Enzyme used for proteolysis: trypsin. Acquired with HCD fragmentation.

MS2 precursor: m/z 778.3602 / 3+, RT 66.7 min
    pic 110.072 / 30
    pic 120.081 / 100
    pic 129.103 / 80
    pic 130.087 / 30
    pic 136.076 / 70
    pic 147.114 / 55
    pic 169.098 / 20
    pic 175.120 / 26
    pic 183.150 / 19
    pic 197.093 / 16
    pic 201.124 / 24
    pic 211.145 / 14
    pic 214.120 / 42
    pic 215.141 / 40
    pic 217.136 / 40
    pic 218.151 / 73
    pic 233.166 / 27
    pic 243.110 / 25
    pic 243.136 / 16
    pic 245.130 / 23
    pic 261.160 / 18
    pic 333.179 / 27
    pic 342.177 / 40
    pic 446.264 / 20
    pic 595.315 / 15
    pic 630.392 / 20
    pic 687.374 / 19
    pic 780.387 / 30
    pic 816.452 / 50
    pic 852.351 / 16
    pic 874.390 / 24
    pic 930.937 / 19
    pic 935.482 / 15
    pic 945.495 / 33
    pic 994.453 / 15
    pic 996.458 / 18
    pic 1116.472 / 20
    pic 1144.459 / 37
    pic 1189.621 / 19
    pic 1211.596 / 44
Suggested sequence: VNQMIEDYEPFEGEALLDAK with a sodium ion in place of a proton (+21.982 Da); the site is not settled
Reliability: 0.90
Alternatives: none found
Peak identities:
mz,ion
147.11,y1
218.15,y2
333.18,y3
446.26,y4
630.39,y6
816.45,y8
945.50,y9
1189.62,y11
595.32,y11 2+
874.39,y15 2+
930.94,y16 2+
996.46,y17 2+
214.12,b2
342.18,b3
1144.46,b9
129.10,y1-H2O
130.09,y1-NH3
201.12,y2-NH3
197.09,b2-NH3
1116.47,a9
215.14,internal-IE-CO
217.14,internal-PF-CO
243.11,internal-NQ
243.14,internal-IE
245.13,internal-PF
120.08,imm. F
136.08,imm. Y